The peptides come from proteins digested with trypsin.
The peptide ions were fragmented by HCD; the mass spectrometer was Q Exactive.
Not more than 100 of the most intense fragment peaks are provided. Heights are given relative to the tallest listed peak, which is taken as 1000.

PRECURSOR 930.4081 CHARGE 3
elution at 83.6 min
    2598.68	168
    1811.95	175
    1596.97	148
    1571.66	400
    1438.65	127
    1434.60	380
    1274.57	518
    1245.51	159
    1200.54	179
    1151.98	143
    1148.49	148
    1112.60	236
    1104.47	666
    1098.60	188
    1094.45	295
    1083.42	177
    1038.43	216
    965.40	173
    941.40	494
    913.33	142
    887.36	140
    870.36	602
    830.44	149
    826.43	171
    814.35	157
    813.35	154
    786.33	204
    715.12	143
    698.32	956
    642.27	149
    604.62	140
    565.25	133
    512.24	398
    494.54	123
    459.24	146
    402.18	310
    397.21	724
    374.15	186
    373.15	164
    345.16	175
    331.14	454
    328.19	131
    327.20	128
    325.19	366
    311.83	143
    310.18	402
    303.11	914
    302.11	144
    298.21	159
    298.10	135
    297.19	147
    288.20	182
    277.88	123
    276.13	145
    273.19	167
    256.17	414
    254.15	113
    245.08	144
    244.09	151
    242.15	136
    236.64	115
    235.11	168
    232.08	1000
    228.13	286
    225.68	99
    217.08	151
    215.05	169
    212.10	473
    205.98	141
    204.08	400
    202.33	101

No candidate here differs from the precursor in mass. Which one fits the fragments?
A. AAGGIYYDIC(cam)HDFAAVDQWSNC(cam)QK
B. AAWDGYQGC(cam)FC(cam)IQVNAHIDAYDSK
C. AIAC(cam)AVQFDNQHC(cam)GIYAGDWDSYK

Answer: C
Looking at matched b and y ions, we get 1 for A, 1 for B and 14 for C.

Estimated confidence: 98%
Marked peaks:
y5 698.32
internal-AC(cam)A 303.11
y3 397.21
y9 1104.47
y7 870.36
y11 1274.57
y8 941.40
internal-C(cam)AV 331.14
b3 256.17
y2 310.18
y13 1571.66
y4 512.24
y12 1434.60
internal-AC(cam)AV 402.18
y17^2 1038.43
y13^2 786.33
b11-H2O 1200.54
internal-IAC(cam) 345.16
y6 iso1 814.35
y6 813.35
internal-AGD 244.09